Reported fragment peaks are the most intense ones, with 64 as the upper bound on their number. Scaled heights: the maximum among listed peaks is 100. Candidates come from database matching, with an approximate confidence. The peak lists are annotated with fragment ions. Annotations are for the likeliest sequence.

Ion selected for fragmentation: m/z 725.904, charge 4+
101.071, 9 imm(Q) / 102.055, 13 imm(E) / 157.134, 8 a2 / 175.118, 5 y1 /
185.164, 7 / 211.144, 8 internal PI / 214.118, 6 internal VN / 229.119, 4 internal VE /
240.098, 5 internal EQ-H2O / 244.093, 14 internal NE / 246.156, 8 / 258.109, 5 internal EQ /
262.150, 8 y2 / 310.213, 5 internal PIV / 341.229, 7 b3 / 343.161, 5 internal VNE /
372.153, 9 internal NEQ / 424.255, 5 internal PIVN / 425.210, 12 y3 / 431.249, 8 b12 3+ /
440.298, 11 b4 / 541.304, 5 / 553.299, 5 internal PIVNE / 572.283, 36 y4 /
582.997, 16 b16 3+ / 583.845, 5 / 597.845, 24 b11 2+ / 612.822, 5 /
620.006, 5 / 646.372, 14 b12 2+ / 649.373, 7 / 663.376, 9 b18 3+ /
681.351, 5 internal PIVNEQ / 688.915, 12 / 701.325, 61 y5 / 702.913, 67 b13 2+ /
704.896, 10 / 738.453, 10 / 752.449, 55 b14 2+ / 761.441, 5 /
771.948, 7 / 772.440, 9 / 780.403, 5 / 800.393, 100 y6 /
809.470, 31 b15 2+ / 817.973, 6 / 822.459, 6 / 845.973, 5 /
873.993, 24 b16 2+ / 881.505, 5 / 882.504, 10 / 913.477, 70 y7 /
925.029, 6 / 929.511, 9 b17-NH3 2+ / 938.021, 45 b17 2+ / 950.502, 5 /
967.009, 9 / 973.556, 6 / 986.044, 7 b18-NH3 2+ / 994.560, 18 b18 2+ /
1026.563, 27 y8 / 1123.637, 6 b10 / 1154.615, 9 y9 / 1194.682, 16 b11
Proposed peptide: IARVPSKEEIAPIVNEQLIVEFYSR - 0.99
Modified residues: none
Molecular formula: C132H214N34O39
Calculated monoisotopic mass: 2899.5807 Da
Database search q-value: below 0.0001
Order not shown by the fragments: I1-R3, P5-I10

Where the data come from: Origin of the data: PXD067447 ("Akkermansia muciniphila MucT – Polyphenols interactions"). The sample analysed here came from Akkermansia muciniphila ATCC BAA-835. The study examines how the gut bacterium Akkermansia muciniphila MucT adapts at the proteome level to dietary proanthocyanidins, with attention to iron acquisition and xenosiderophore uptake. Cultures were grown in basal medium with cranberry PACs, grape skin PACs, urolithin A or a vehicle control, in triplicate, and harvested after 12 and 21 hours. Sample conditions: strain: MucT (ATCC BAA-835); material: cells; medium: basal medium; treatment: vehicle control; time: 21 h. Enzymatic digestion was performed using trypsin. The peptide ions were fragmented by HCD; the mass spectrometer was Orbitrap Exploris 480.